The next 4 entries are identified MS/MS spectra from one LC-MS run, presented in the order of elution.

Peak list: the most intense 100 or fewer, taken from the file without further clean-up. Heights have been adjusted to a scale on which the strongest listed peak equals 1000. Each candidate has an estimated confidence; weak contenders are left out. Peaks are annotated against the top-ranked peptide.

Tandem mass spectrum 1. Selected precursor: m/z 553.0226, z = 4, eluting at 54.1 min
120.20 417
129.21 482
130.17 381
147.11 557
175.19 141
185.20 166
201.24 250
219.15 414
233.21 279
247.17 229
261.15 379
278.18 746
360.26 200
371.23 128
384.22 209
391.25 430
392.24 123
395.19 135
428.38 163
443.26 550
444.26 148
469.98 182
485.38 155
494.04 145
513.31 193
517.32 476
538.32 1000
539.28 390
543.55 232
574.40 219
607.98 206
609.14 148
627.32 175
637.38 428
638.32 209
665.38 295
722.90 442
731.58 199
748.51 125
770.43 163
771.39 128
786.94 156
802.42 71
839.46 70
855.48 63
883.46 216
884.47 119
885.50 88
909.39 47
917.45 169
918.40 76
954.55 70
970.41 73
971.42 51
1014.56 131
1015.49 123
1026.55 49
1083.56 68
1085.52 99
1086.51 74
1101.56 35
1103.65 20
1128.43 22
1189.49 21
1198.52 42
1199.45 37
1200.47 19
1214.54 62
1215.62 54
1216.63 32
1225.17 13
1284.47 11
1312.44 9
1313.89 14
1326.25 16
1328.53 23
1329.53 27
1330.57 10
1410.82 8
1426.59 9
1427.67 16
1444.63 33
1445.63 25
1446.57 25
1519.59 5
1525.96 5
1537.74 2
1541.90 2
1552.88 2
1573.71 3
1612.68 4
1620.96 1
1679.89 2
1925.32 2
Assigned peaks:
120.20  Imm-F
129.21  y1-H2O
147.11  y1
219.15  a2
247.17  b2
261.15  y2-NH3
278.18  y2
384.22  b3
391.25  y3
392.24  y3 isotope
513.31  b4
538.32  y4
539.28  y4 isotope
543.55  b9^2
607.98  b10^2
637.38  y5
638.32  y5 isotope
665.38  b11^2
722.90  b12^2
748.51  y6-NH3
770.43  b6
786.94  b13^2
855.48  a7
883.46  b7
884.47  b7 isotope
1014.56  b8
1085.52  b9
1086.51  b9 isotope
1214.54  b10
1215.62  b10 isotope
1329.53  b11
1330.57  b11 isotope
1444.63  b12
1445.63  b12 isotope
Interpretation: FVHEKEIMAEDDQVFLMK
Certainty: high

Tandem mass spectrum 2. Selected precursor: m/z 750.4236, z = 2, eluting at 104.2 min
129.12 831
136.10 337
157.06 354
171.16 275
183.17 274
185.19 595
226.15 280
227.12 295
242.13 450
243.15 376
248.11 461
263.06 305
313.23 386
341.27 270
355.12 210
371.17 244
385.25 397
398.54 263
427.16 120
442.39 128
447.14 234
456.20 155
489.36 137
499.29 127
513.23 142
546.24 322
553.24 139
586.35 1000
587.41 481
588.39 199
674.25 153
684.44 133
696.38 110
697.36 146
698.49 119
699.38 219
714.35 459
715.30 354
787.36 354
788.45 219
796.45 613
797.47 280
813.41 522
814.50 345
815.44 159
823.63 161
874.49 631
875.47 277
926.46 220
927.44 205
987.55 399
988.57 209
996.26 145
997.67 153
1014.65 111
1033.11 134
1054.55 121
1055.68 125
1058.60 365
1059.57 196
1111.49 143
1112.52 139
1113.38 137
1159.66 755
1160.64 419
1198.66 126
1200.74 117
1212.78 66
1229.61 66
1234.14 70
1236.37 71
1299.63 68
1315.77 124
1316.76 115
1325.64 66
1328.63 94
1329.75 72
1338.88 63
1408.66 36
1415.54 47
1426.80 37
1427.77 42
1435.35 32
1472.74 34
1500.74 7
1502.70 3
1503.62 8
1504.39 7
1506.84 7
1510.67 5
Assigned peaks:
157.06  a2 or y1-H2O
185.19  b2
242.13  b3
313.23  a4
341.27  b4
385.25  y3
442.39  b5
513.23  b6
684.44  y5
787.36  y6
788.45  y6 isotope
874.49  y7
875.47  y7 isotope
987.55  y8
988.57  y8 isotope
1058.60  y9
1059.57  y9 isotope
1159.66  y10
1160.64  y10 isotope
1212.78  b12
1315.77  y12
1316.76  y12 isotope
1325.64  b13
Interpretation: LAGVTALSCWLPLR
Certainty: fairly high

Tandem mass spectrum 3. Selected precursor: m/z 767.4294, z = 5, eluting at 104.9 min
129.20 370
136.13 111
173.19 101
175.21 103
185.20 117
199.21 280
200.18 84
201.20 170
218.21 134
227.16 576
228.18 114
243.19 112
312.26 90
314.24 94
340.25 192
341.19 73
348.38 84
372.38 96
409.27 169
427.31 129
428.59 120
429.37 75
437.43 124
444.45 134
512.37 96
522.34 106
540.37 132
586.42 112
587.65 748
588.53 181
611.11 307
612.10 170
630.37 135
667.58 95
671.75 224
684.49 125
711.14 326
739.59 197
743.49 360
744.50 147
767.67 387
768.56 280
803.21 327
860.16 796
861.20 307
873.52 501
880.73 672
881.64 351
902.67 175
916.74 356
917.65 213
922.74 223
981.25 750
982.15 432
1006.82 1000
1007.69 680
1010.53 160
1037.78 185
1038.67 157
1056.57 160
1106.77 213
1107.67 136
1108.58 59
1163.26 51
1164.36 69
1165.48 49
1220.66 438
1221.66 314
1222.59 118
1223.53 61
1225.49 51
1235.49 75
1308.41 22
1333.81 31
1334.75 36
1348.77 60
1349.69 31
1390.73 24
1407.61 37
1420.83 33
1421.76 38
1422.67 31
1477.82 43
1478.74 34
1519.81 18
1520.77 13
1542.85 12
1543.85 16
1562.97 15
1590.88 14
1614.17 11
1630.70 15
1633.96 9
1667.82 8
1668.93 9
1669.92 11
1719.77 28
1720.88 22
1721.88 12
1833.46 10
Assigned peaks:
129.20  y1-H2O
201.20  y2-NH3
218.21  y2
611.11  y11^2
667.58  y12^2
684.49  b6
711.14  y13^2
803.21  b14^2
860.16  b15^2
873.52  y8
880.73  y16^2
916.74  b16^2
981.25  b17^2
1010.53  y9
1037.78  b18^2
1220.66  y11
1221.66  y11 isotope
1235.49  b11
1333.81  y12
1348.77  b12
1349.69  b12 isotope
1420.83  y13
Interpretation: KIAELEMGLLHLQQNIEIPEISLPIHPMITNVAK
Certainty: fairly high

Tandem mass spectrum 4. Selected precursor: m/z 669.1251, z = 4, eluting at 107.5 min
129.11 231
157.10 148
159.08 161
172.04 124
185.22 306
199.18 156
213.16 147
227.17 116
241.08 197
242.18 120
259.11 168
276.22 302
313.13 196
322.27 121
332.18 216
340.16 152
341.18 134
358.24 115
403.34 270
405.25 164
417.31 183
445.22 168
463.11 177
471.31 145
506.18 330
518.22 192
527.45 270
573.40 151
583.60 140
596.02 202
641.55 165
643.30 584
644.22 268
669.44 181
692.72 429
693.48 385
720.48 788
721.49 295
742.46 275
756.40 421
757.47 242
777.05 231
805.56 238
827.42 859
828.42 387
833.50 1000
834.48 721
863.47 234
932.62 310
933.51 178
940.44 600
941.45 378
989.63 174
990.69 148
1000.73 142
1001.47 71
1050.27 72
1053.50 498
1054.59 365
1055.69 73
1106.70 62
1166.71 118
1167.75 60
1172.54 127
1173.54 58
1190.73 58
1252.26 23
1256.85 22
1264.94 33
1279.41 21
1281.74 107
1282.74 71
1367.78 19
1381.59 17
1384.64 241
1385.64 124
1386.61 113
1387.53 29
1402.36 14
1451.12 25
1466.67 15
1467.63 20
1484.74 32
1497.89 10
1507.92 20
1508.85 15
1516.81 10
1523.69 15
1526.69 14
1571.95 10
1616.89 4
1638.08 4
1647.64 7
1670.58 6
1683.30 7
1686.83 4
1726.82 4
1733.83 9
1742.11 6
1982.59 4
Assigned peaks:
157.10  y1-H2O
185.22  a2
213.16  b2
259.11  y2-NH3
276.22  y2
322.27  y5^2
332.18  b6^2
405.25  y3
417.31  b8^2
445.22  b4-H2O
463.11  b4
506.18  y4
527.45  y9^2
596.02  b12^2
641.55  y11^2
643.30  y5
644.22  y5 isotope
692.72  y12^2
720.48  b7
721.49  b7 isotope
742.46  y13^2
756.40  y6
757.47  y6 isotope
777.05  y14-H2O^2
805.56  a8
827.42  y7
828.42  y7 isotope
833.50  b8
932.62  b9
933.51  b9 isotope
940.44  y8
941.45  y8 isotope
989.63  b10
1053.50  y9
1054.59  y9 isotope
1166.71  y10
1167.75  y10 isotope
1190.73  b12
1281.74  y11
1282.74  y11 isotope
1384.64  y12
1385.64  y12 isotope
1507.92  b15
1508.85  b15 isotope
Interpretation: VLLHSLGLVGNSVCDILLALHTETR
Certainty: fairly high

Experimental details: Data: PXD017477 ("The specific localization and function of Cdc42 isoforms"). Organism of origin: Homo sapiens. The sample: strain: HEK; material: cell lysate; extract: GFP-Trap immunoprecipitation, on-bead trypsin/LysC digest; time: 2 days after transfection. Proteolysis: trypsin. The instrument in this experiment was Orbitrap Fusion; ions were fragmented by HCD. Fragment masses are of low resolution, good to about 0.5 m/z.